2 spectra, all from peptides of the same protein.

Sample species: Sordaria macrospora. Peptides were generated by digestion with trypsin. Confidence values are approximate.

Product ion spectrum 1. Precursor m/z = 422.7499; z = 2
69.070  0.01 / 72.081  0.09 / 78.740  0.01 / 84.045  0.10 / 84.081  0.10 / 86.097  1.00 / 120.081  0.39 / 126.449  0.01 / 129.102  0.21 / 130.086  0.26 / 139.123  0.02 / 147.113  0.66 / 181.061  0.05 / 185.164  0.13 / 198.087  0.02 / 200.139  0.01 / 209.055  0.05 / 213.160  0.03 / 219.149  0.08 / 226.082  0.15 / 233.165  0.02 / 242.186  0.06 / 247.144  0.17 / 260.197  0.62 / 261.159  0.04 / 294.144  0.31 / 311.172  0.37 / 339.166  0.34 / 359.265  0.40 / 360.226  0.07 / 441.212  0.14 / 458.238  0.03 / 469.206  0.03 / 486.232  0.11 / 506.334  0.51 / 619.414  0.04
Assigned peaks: imm V (72.081), a1 (84.045), imm K-17 (84.081), imm L/I (86.097), imm F (120.081), y1-18 (129.102), y1-17 (130.086), y1 (147.113), int. VI-28 (185.164), a2 (198.087), b2-17 (209.055), int. VI (213.160), int. FV-28 (219.149), b2 (226.082), int. IF-28 (233.165), y2-18 (242.186), int. FV (247.144), y2 (260.197), int. IF (261.159), a3 (311.172), b3 (339.166), y3 (359.265), int. IFV (360.226), a4 (458.238), b4-17 (469.206), b4 (486.232), y4 (506.334), y5 (619.414)
Sequence: [Gln->pyro-Glu]-QNIFVIK
Conf.: 99%
Alternatives: none

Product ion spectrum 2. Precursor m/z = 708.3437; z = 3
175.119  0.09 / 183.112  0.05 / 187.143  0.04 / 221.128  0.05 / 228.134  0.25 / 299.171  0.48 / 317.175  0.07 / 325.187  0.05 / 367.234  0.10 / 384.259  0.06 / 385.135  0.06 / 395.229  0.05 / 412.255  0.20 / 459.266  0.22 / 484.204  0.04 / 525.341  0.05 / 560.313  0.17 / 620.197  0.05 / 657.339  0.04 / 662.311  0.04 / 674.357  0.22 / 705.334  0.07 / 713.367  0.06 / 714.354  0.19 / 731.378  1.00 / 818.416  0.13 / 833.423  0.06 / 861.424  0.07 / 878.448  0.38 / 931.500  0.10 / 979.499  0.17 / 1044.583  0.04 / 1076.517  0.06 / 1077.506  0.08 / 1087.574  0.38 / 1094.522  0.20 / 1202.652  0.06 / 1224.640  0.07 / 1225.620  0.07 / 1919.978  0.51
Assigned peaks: y1 (175.119), b2 (228.134), b3 (299.171), a4 (384.259), b4-17 (395.229), b4 (412.255), y4 (459.266), b5 (525.341), y5 (560.313), y6 (674.357), y7-18 (713.367), y7-17 (714.354), y7 (731.378), y8-17 (861.424), y8 (878.448), y9 (979.499), y10-18 (1076.517), y10 (1094.522)
Sequence: LNALLGSGDGMDTFGNTGNLR
Conf.: 99%
Alternatives: none

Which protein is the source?
ENTH domain-containing protein (SMACR_03415, A0A8S8ZF98).

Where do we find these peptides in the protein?
QNIFVIK (97-103), LNALLGSGDGMDTFGNTGNLR (468-488).

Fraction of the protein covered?
The sequence coverage is 28 of 592 residues, equal to 5%.